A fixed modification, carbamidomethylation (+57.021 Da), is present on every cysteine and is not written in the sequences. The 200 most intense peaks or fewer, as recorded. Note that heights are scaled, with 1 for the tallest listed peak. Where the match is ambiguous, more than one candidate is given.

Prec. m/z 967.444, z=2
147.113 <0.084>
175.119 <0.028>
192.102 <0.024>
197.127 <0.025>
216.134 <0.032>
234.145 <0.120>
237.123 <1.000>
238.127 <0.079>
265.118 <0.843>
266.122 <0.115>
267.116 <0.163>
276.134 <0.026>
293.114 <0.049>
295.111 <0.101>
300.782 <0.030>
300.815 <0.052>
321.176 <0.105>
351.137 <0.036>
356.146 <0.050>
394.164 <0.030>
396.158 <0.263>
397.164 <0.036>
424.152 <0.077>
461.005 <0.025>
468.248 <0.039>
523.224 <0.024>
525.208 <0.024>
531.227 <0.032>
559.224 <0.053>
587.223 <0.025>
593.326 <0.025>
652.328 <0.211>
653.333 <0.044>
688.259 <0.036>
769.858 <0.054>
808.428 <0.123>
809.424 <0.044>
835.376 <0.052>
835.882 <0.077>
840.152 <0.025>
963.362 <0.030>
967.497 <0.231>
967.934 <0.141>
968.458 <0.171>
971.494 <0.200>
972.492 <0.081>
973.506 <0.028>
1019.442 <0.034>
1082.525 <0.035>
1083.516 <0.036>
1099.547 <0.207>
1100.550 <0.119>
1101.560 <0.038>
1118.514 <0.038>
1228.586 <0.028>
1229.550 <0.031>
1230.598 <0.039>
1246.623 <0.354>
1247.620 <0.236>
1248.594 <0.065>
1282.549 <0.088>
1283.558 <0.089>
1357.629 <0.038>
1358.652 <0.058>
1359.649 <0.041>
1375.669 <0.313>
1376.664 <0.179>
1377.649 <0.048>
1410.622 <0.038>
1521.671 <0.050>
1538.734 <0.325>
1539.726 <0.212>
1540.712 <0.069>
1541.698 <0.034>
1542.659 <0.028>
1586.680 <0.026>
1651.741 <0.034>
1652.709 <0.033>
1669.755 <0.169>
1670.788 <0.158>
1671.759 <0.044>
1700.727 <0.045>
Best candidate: TYMYEFQYRPSFSSK - 0.99
Modifications: none
Elemental formula: C90H124N20O26S
Monoisotopic mass: 1932.8716 Da
Share of listed intensity explained: 80%
Bond coverage: 12 of 14
Neutral mass: 1932.873 Da
Order not shown by the fragments: T1-Y2, P10-S11
Peak identities: y1+ at 147.113, y2+ at 234.145, y3+ at 321.176, y4+ at 468.248, y6+ at 652.328, y7+ at 808.428, y8+ at 971.494, y9+ at 1099.547, y10+ at 1246.623, y11+ at 1375.669, y12+ at 1538.734, y12++ at 769.858, y13+ at 1669.755, y13++ at 835.376, b2+ at 265.118, b3+ at 396.158, b4+ at 559.224, b5+ at 688.259, b9+ at 1282.549, b13+ at 1700.727, y2-H2O+ at 216.134, y9-NH3+ at 1082.525, y10-H2O+ at 1228.586, y11-H2O+ at 1357.629, y11-NH3+ at 1358.652, y12-NH3+ at 1521.671, y13-H2O+ at 1651.741, y13-NH3+ at 1652.709, a2+ at 237.123, a4+ at 531.227, int. YM-CO at 267.116, int. FQ at 276.134, int. YE at 293.114, int. YM at 295.111, int. MYE at 424.152, a2+ isotope at 238.127, b2+ isotope at 266.122, b3+ isotope at 397.164, y6+ isotope at 653.333, y7+ isotope at 809.424, y13++ isotope at 835.882, y8+ isotope at 972.492, y9+ isotope at 1100.550, y9+ 2nd isotope at 1101.560, y10+ isotope at 1247.620, b9+ isotope at 1283.558, y11-NH3+ isotope at 1359.649, y11+ isotope at 1376.664, y12+ isotope at 1539.726

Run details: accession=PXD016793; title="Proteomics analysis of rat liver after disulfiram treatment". The origin of the sample is Rattus norvegicus. Sample details: strain: Sprague-Dawley; material: liver; treatment: disulfiram; dose: 100 mg/kg body weight; medium: standard diet; time: 12 weeks. The enzyme used for digestion was trypsin. The fragmentation method was HCD, and the measurements were made on Q Exactive.